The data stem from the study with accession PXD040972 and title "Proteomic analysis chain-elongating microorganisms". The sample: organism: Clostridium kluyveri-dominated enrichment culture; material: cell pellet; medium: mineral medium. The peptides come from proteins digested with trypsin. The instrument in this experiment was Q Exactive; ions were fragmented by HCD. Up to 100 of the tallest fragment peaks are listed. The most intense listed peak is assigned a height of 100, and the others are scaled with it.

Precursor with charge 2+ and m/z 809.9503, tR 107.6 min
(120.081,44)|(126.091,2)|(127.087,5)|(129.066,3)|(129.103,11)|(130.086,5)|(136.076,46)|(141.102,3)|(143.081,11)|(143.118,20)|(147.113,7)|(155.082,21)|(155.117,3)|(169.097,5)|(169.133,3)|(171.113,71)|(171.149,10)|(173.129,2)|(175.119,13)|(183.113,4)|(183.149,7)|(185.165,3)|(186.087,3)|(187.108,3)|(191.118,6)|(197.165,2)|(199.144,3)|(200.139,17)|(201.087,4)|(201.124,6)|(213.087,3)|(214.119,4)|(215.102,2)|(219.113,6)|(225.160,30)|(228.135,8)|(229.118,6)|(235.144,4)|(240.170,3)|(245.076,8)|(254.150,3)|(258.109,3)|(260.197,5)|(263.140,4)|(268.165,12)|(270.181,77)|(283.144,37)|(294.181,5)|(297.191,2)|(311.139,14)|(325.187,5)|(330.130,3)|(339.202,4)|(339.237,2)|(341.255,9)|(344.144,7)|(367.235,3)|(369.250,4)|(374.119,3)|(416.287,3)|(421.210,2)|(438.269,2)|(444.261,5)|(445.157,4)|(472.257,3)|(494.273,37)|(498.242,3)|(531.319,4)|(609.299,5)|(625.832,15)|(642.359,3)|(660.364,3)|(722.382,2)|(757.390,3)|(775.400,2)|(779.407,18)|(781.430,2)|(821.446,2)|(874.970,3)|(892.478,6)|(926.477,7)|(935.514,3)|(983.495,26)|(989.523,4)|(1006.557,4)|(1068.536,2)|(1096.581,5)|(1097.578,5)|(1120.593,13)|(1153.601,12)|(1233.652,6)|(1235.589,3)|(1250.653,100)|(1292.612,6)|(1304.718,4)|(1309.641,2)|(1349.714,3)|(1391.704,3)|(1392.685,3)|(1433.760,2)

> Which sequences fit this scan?
VAVVPGLGFGIDGYVR [99%]

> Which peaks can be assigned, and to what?
175.12: y1; 494.27: y4; 609.30: y5; 722.38: y6; 779.41: y7; 926.48: y8; 983.50: y9; 1096.58: y10; 1153.60: y11; 1250.65: y12; 625.83: y12^2+; 1349.71: y13; 171.11: b2; 270.18: b3; 369.25: b4; 143.12: a2; 341.26: a4; 127.09: internal-PG-CO; 155.08: internal-PG; 171.15: internal-VV-CO; 199.14: internal-VV; 201.12: internal-ID-CO; 228.14: internal-GLG; 229.12: internal-ID; 235.14: internal-YV-CO; 254.15: internal-VPG; 263.14: internal-YV; 268.17: internal-PGL; 325.19: internal-PGLG; 367.24: internal-AVVP; 472.26: internal-PGLGF; 120.08: imm F; 136.08: imm Y; 1097.58: y10 M+1

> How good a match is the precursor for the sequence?
Computed m/z 809.9512, giving -1.1 ppm error.

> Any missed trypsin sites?
No, none.

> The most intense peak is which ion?
m/z 1250.653: y12, the last 12 residues (PGLGFGIDGYVR), charge 1+.

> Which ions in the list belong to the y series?
y1, y4, y5, y6, y7, y8, y9, y10, y11, y12 and y13.